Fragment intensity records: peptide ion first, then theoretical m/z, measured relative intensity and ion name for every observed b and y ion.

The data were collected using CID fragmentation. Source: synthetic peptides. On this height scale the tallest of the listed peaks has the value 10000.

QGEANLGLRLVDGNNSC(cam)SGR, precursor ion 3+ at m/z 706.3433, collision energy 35
- 232.140, 333 <y2>
- 240.105, 155 <y4^2>
- 315.130, 626 <b3>
- 319.172, 731 <y3>
- 340.643, 334 <y6^2>
- 386.167, 152 <b4>
- 397.664, 191 <y7^2>
- 426.175, 956 <y8^2>
- 470.254, 597 <b9^2>
- 479.203, 1451 <y4>
- 500.210, 364 <b5>
- 526.796, 796 <b10^2>
- 533.223, 644 <y10^2>
- 566.235, 1729 <y5>
- 576.330, 2461 <b11^2>
- 589.765, 849 <y11^2>
- 613.294, 879 <b6>
- 633.844, 3252 <b12^2>
- 662.354, 1377 <b13^2>
- 667.815, 3352 <y12^2>
- 670.315, 1046 <b7>
- 680.278, 1907 <y6>
- 719.376, 154 <b14^2>
- 724.357, 373 <y13^2>
- 752.868, 9653 <y14^2>
- 776.397, 790 <b15^2>
- 783.400, 423 <b8>
- 794.321, 648 <y7>
- 809.410, 3252 <y15^2>
- 819.913, 548 <b16^2>
- 851.342, 8340 <y8>
- 866.431, 3169 <y16^2>
- 939.501, 930 <b9>
- 943.445, 666 <b18^2>
- 966.369, 10000 <y9>
- 966.471, 10000 <y18^2>
- 971.955, 371 <b19^2>
- 994.982, 732 <y19^2>
- 1052.585, 381 <b10>
- 1065.438, 971 <y10>
- 1151.653, 283 <b11>
- 1178.522, 492 <y11>
- 1266.680, 106 <b12>

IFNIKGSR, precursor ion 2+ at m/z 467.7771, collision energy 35
- 175.119, 657 <y1>
- 224.137, 152 <y4^2>
- 261.160, 2062 <b2>
- 262.151, 1127 <y2>
- 280.679, 91 <y5^2>
- 319.172, 5293 <y3>
- 337.701, 7441 <y6^2>
- 375.203, 5107 <b3>
- 380.721, 52 <b7^2>
- 411.235, 9883 <y7^2>
- 447.267, 7407 <y4>
- 488.287, 1312 <b4>
- 560.352, 3518 <y5>
- 616.382, 198 <b5>
- 673.403, 519 <b6>
- 674.394, 10000 <y6>
- 760.435, 273 <b7>
- 821.463, 1096 <y7>

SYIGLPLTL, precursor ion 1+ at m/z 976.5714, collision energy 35
- 346.234, 164 <y3>
- 364.187, 30 <b3>
- 421.208, 291 <b4>
- 443.286, 10000 <y4>
- 534.292, 1343 <b5>
- 556.370, 446 <y5>
- 613.392, 1251 <y6>
- 631.345, 610 <b6>
- 726.476, 2288 <y7>
- 744.429, 1987 <b7>
- 845.477, 4971 <b8>
- 889.539, 24 <y8>

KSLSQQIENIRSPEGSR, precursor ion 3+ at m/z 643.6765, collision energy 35
- 216.134, 99 <b2>
- 224.611, 15 <y4^2>
- 262.151, 25 <y2>
- 272.658, 10 <b5^2>
- 273.138, 10 <y5^2>
- 316.654, 29 <y6^2>
- 319.172, 310 <y3>
- 329.218, 89 <b3>
- 336.687, 16 <b6^2>
- 393.229, 23 <b7^2>
- 394.704, 57 <y7^2>
- 416.250, 67 <b4>
- 448.215, 20 <y4>
- 451.246, 197 <y8^2>
- 508.268, 1064 <y9^2>
- 544.309, 96 <b5>
- 545.268, 347 <y5>
- 571.314, 77 <b10^2>
- 572.789, 501 <y10^2>
- 629.331, 909 <y11^2>
- 632.300, 1494 <y6>
- 672.367, 107 <b6>
- 692.881, 74 <b12^2>
- 693.360, 962 <y12^2>
- 741.407, 88 <b13^2>
- 757.390, 1015 <y13^2>
- 785.452, 188 <b7>
- 800.906, 3313 <y14^2>
- 805.928, 348 <b14^2>
- 834.439, 102 <b15^2>
- 857.448, 3733 <y15^2>
- 877.955, 319 <b16^2>
- 900.964, 10000 <y16^2>
- 901.485, 10000 <y8>
- 914.494, 253 <b8>
- 1015.528, 38 <y9>
- 1028.537, 73 <b9>
- 1141.621, 9 <b10>
- 1144.571, 5 <y10>
- 1257.655, 14 <y11>

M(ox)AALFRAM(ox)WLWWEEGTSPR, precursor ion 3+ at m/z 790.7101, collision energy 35
- 259.140, 16 <y5^2>
- 272.172, 1282 <y2>
- 290.117, 176 <b3>
- 353.689, 164 <b6^2>
- 359.204, 2779 <y3>
- 388.183, 221 <y7^2>
- 389.207, 157 <b7^2>
- 403.201, 598 <b4>
- 460.251, 1330 <y4>
- 462.725, 766 <b8^2>
- 481.222, 504 <y8^2>
- 517.273, 2730 <y5>
- 550.269, 271 <b5>
- 555.765, 2521 <b9^2>
- 574.262, 1524 <y9^2>
- 612.307, 5555 <b10^2>
- 646.315, 4214 <y6>
- 705.346, 10000 <b11^2>
- 706.370, 1431 <b6>
- 723.844, 1409 <y11^2>
- 775.358, 7230 <y7>
- 797.361, 117 <y12^2>
- 798.386, 1970 <b12^2>
- 832.880, 924 <y13^2>
- 862.907, 2408 <b13^2>
- 910.930, 1139 <y14^2>
- 924.443, 1627 <b8>
- 927.429, 4551 <b14^2>
- 961.437, 6172 <y8>
- 984.465, 3689 <y15^2>
- 1041.007, 7307 <y16^2>
- 1076.525, 3033 <y17^2>
- 1110.522, 870 <b9>
- 1112.044, 1930 <y18^2>
- 1147.517, 3591 <y9>
- 1223.606, 2981 <b10>
- 1260.601, 314 <y10>
- 1409.686, 1763 <b11>
- 1446.680, 132 <y11>
- 1593.715, 21 <y12>
- 1595.765, 139 <b12>
- 1664.753, 48 <y13>

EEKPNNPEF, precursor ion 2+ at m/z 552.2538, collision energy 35
- 166.086, 916 <y1>
- 259.092, 249 <b2>
- 295.129, 88 <y2>
- 387.187, 107 <b3>
- 392.182, 10000 <y3>
- 405.193, 44 <b7^2>
- 423.211, 389 <y7^2>
- 469.714, 1746 <b8^2>
- 484.240, 12 <b4>
- 487.733, 43 <y8^2>
- 506.225, 427 <y4>
- 598.283, 73 <b5>
- 620.267, 13 <y5>
- 712.326, 1774 <b6>
- 717.320, 953 <y6>
- 809.379, 82 <b7>
- 845.415, 564 <y7>
- 938.421, 588 <b8>
- 974.458, 10 <y8>

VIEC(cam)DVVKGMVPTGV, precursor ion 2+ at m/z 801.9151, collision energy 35
- 276.155, 132 <y3>
- 342.202, 69 <b3>
- 373.208, 5479 <y4>
- 444.255, 30 <y9^2>
- 472.250, 1650 <b8^2>
- 472.277, 1650 <y5>
- 493.789, 17 <y10^2>
- 502.233, 82 <b4>
- 551.302, 32 <y11^2>
- 566.280, 61 <b10^2>
- 603.317, 138 <y6>
- 615.815, 108 <b11^2>
- 617.260, 153 <b5>
- 631.318, 28 <y12^2>
- 660.339, 591 <y7>
- 664.341, 182 <b12^2>
- 695.839, 254 <y13^2>
- 714.865, 141 <b13^2>
- 716.328, 551 <b6>
- 743.376, 359 <b14^2>
- 752.381, 99 <y14^2>
- 788.433, 847 <y8>
- 815.397, 797 <b7>
- 887.502, 486 <y9>
- 943.492, 553 <b8>
- 986.570, 208 <y10>
- 1000.513, 223 <b9>
- 1101.597, 125 <y11>
- 1131.554, 2274 <b10>
- 1230.622, 10000 <b11>
- 1261.628, 146 <y12>
- 1327.675, 16 <b12>
- 1390.671, 104 <y13>
- 1485.744, 2 <b14>
- 1503.755, 1 <y14>

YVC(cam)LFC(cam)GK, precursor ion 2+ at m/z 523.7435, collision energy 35
- 204.134, 144 <y2>
- 256.120, 3 <y4^2>
- 263.139, 2208 <b2>
- 312.662, 3 <y5^2>
- 364.165, 565 <y3>
- 392.678, 1790 <y6^2>
- 423.170, 1522 <b3>
- 442.212, 215 <y7^2>
- 511.233, 1700 <y4>
- 536.254, 242 <b4>
- 624.317, 1837 <y5>
- 683.322, 261 <b5>
- 784.348, 10000 <y6>
- 843.353, 233 <b6>
- 883.416, 219 <y7>
- 900.374, 45 <b7>